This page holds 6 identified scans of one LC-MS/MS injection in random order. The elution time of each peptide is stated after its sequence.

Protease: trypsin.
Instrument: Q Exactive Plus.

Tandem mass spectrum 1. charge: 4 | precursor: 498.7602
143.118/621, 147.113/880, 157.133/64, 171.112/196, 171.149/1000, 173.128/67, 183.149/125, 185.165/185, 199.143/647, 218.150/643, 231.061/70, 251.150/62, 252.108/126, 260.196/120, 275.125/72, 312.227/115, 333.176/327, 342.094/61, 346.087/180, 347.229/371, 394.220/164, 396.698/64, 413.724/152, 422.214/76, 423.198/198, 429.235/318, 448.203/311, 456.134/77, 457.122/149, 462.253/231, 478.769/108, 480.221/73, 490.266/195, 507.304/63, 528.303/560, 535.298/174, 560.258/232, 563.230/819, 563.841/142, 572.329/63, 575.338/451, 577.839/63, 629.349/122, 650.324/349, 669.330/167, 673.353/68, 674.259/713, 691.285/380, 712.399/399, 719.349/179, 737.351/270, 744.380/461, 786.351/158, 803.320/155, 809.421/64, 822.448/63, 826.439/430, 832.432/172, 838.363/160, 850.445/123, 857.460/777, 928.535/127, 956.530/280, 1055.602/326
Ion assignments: 147.113 -> y1 +K, 218.150 -> y2 +A, 333.176 -> y3 +D, 448.203 -> y4 +D, 563.230 -> y5 +D, 691.285 -> y6 +Q, 838.363 -> y7 +F, 199.143 -> b2 +VV, 312.227 -> b3 +I, 1055.602 -> b10, 528.303 -> b10²⁺, 577.839 -> b11²⁺ +V, 674.259 -> y6-NH3, 171.149 -> a2, 143.118 -> GL-CO internal, 171.112 -> GL internal, 231.061 -> DD internal, 251.150 -> LH internal, 275.125 -> HH internal, 346.087 -> DDD internal, 423.198 -> HGLD internal
Best match: VVIALHHGLDVFQDDDAK (firm, 99%)
Retention time: 105.2 min

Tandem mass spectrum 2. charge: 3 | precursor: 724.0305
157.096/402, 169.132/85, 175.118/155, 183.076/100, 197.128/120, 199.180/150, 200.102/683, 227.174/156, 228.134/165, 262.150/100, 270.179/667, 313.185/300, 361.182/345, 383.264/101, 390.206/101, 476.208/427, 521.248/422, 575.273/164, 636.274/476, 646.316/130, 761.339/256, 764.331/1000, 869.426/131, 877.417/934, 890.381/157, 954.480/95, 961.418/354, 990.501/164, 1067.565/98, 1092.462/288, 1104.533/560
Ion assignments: 175.118 -> y1 +R, 361.182 -> y3 +GE, 476.208 -> y4 +D, 575.273 -> y5 +V, 646.316 -> y6 +A, 761.339 -> y7 +D, 890.381 -> y8 +E, 961.418 -> y9 +A, 1092.462 -> y10 +M, 157.096 -> b1 +(+43.01)-I, 270.179 -> b2 +I, 383.264 -> b3 +L
Best match: (+43.01)-IILQGSPVVQMAEDAVDGER (good, 90%)
Retention time: 163.7 min

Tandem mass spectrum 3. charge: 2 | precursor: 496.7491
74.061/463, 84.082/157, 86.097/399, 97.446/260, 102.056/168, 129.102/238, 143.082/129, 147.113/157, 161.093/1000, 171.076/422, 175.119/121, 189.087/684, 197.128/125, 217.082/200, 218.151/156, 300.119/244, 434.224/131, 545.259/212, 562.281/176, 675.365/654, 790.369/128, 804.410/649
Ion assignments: 147.113 -> y1 +K, 218.151 -> y2 +A, 434.224 -> y4 +SQ(+0.98), 562.281 -> y5 +Q, 675.365 -> y6 +I, 804.410 -> y7 +E, 189.087 -> b2 +TS, 129.102 -> y1-H2O, 545.259 -> y5-NH3, 171.076 -> b2-H2O, 300.119 -> b3-H2O, 74.061 -> a1, 161.093 -> a2, 217.082 -> SE internal, 84.082 -> imm. K-NH3, 86.097 -> imm. L/I, 102.056 -> imm. E
Best match: TSEIQSQ(+0.98)AK (good, 95%)
Retention time: 24.3 min

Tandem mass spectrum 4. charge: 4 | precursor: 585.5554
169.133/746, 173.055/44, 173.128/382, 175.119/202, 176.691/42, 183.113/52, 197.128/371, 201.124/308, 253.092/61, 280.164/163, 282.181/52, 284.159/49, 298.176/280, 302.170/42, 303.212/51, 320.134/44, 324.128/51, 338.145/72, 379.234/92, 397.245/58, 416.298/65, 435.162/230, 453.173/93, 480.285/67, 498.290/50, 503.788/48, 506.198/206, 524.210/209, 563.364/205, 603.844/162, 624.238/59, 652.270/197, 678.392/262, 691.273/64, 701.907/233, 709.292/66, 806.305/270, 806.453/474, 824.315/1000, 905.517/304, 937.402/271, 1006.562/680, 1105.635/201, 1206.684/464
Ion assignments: 175.119 -> y1 +R, 303.212 -> y2 +K, 416.298 -> y3 +L, 563.364 -> y4 +F, 678.392 -> y5 +D, 806.453 -> y6 +Q, 905.517 -> y7 +V, 1006.562 -> y8 +T, 503.788 -> y8²⁺, 1105.635 -> y9 +V, 1206.684 -> y10 +T, 603.844 -> y10²⁺, 701.907 -> y12²⁺ +PV, 338.145 -> b3 +EAH, 453.173 -> b4 +D, 524.210 -> b5 +A, 652.270 -> b6 +Q, 709.292 -> b7 +G, 824.315 -> b8 +D, 937.402 -> b9 +I, 320.134 -> b3-H2O, 435.162 -> b4-H2O, 506.198 -> b5-H2O, 691.273 -> b7-H2O, 806.305 -> b8-H2O, 169.133 -> PV-CO internal, 173.055 -> GD internal, 173.128 -> VT-CO internal, 183.113 -> VT-H2O internal, 197.128 -> PV internal, 201.124 -> VT internal, 253.092 -> HD internal, 280.164 -> PVT-H2O internal, 284.159 -> TVT-H2O internal, 298.176 -> PVT internal, 302.170 -> TVT internal, 324.128 -> AHD internal, 397.245 -> PVTV internal, 498.290 -> PVTVT internal
Best match: EAHDAQGDIPVTVTVQDFLKR (firm, 99%)
Retention time: 130.1 min

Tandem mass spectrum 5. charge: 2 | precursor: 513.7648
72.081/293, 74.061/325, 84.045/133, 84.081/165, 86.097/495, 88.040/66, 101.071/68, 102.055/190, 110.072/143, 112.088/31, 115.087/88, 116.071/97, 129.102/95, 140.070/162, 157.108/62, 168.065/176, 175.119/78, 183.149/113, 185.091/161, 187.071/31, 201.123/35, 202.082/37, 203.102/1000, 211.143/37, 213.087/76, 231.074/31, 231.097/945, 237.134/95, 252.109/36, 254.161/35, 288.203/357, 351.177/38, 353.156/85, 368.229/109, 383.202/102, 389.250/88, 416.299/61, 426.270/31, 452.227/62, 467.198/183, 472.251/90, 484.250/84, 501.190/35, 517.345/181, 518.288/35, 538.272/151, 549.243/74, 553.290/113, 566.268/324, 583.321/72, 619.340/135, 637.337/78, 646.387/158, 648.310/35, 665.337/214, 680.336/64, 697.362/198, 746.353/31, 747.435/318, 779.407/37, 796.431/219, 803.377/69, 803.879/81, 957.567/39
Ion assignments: 368.229 -> y3 +HVL, 583.321 -> y5 +TN, 697.362 -> y6 +N, 796.431 -> y7 +V, 231.097 -> b2 +TE, 680.336 -> y6-NH3, 779.407 -> y7-NH3, 213.087 -> b2-H2O, 74.061 -> a1, 203.102 -> a2, 237.134 -> HV internal, 252.109 -> NH internal, 351.177 -> NHV internal, 353.156 -> TNH internal, 452.227 -> TNHV internal, 467.198 -> NTNH internal, 72.081 -> imm. V, 84.045 -> imm. E-H2O, 86.097 -> imm. L/I, 102.055 -> imm. E, 110.072 -> imm. H
Best match: TEVNTNHVL (firm, 99%)
Retention time: 53.1 min

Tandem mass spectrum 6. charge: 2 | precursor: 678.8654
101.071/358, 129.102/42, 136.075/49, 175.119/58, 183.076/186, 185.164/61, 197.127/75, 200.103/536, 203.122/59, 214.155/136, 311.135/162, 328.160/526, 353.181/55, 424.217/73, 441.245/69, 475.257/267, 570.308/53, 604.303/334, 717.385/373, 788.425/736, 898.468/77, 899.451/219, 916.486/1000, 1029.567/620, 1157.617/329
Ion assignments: 175.119 -> y1 +R, 475.257 -> y4 +SNV, 604.303 -> y5 +Q(+0.98), 717.385 -> y6 +L, 788.425 -> y7 +A, 916.486 -> y8 +Q, 1029.567 -> y9 +I, 1157.617 -> y10 +Q, 200.103 -> b2 +AQ, 328.160 -> b3 +Q, 441.245 -> b4 +I, 898.468 -> y8-H2O, 899.451 -> y8-NH3, 570.308 -> y10-H2O²⁺, 183.076 -> b2-NH3, 311.135 -> b3-NH3, 424.217 -> b4-NH3, 101.071 -> imm. Q
Best match: AQQIQALQ(+0.98)SNVR (good, 95%)
Retention time: 66.8 min